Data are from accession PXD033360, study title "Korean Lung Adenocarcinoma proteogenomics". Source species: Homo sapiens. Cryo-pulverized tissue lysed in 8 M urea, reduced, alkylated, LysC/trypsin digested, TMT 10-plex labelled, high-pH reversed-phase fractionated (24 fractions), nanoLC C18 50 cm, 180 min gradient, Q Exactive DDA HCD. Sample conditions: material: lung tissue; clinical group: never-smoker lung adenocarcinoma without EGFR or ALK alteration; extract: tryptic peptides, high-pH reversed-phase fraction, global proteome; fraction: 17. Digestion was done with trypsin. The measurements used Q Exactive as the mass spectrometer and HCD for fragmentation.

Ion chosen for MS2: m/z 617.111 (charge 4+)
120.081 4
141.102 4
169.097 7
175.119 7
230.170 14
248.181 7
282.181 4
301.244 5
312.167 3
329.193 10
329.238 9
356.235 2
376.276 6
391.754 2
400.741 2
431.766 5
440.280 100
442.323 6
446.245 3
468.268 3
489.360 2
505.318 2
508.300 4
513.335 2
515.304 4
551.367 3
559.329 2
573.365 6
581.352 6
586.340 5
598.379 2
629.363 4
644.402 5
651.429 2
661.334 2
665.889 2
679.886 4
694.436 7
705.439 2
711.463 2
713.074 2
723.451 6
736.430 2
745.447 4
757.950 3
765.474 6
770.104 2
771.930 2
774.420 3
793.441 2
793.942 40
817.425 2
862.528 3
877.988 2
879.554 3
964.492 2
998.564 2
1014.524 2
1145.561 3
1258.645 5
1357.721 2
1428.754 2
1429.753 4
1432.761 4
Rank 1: (tmt)-VIMATNRIETLDPALIRPGR, 0.99
Mods: a TMT 6/10/11-plex tag on the N-terminus
Theoretical neutral mass: 2464.4151 Da
Share of listed intensity explained: 76%
Cleavages seen: 15 of 19
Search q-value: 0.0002
From protein: 26S proteasome regulatory subunit 4 (PSMC1, P62191)
Position in protein: 327-346
Order taken from the database: N6-R7, I8-E9, I16-R17, P18-G19
Identified fragments:
120.081 4 none
141.102 4 int(PA-CO)
169.097 7 int(PA)
175.119 7 y1
230.170 14 tag ion
248.181 7 none
282.181 4 int(PAL)
301.244 5 a1
312.167 3 y3-NH3
329.193 10 y3
329.238 9 b1
356.235 2 y6++
376.276 6 none
391.754 2 y7++
400.741 2 none
431.766 5 y8-NH3++
440.280 100 y8++
442.323 6 b2
446.245 3 none
468.268 3 y4-NH3
489.360 2 none
505.318 2 none
508.300 4 b7++
513.335 2 none
515.304 4 none
551.367 3 int(PALIR)
559.329 2 none
573.365 6 b3
581.352 6 y5-NH3
586.340 5 none
598.379 2 y5
629.363 4 b9++
644.402 5 b4
651.429 2 none
661.334 2 none
665.889 2 none
679.886 4 b10++
694.436 7 y6-NH3
705.439 2 none
711.463 2 y6
713.074 2 none
723.451 6 none
736.430 2 b11++
745.447 4 b5
757.950 3 none
765.474 6 y7-NH3
770.104 2 none
771.930 2 none
774.420 3 none
793.441 2 none
793.942 40 b12++
817.425 2 none
862.528 3 y8-NH3
877.988 2 b14++
879.554 3 y8
964.492 2 none
998.564 2 b7-NH3
1014.524 2 none
1145.561 3 none
1258.645 5 none
1357.721 2 none
1428.754 2 none
1429.753 4 none
1432.761 4 none